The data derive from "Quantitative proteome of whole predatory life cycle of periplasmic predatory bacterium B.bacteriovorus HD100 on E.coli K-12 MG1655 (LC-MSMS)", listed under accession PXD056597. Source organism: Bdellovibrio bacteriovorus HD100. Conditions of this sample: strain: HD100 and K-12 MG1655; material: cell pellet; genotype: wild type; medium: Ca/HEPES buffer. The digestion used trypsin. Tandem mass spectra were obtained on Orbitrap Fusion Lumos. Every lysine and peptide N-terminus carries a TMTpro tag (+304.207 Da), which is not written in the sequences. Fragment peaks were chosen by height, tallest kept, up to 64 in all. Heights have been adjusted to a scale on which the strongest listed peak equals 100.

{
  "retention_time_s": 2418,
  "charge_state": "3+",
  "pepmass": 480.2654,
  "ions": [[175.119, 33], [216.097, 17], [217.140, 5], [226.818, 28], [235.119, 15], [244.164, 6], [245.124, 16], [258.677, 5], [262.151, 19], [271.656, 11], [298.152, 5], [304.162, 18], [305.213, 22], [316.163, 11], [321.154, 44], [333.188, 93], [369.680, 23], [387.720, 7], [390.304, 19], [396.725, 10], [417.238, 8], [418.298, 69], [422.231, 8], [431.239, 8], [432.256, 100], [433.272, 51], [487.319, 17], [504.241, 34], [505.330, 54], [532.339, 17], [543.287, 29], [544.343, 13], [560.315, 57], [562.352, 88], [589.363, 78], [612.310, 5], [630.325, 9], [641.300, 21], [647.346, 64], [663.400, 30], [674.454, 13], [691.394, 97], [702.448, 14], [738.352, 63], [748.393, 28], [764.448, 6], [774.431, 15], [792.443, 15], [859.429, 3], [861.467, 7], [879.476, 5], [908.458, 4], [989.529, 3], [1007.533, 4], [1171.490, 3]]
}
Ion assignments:
- 175.119: y1+ +R
- 262.151: y2+ +S
- 333.188: y3+ +A
- 432.256: y4+ +V
- 560.315: y5+ +Q
- 647.346: y6+ +S
- 748.393: y7+ +T
- 418.298: b1+ +L
- 505.330: b2+ +S
- 562.352: b3+ +G
- 691.394: b4+ +E
- 792.443: b5+ +T
- 879.476: b6+ +S
- 1007.533: b7+ +Q
- 245.124: y2-NH3+
- 316.163: y3-NH3+
- 543.287: y5-NH3+
- 271.656: y5-H2O++
- 630.325: y6-NH3+
- 859.429: y8-H2O+
- 487.319: b2-H2O+
- 544.343: b3-H2O+
- 774.431: b5-H2O+
- 861.467: b6-H2O+
- 989.529: b7-H2O+
- 390.304: a1+
- 663.400: a4+
- 764.448: a5+
- 216.097: internal-SQ
- 305.213: tag ion
Best hit: LSGETSQVASR
Probability: 99%
Modifications: only the fixed ones
Elemental formula: C53[13C]7H104N16[15N]2O22
Monoisotopic mass: 1437.7748 Da
Precursor error: -0.3 ppm
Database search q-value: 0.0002
Measured neutral mass: 1437.774 Da
Residues the ladder does not order: none
Probable co-eluting peptide: QVGIPHAEER, charge 3, m/z 480.60; its peaks: y2+ 304.162, y4+ 504.241, b2+ 532.339, b3+ 589.363, y5+ 641.300, b4+ 702.448, y6+ 738.352, y8+ 908.458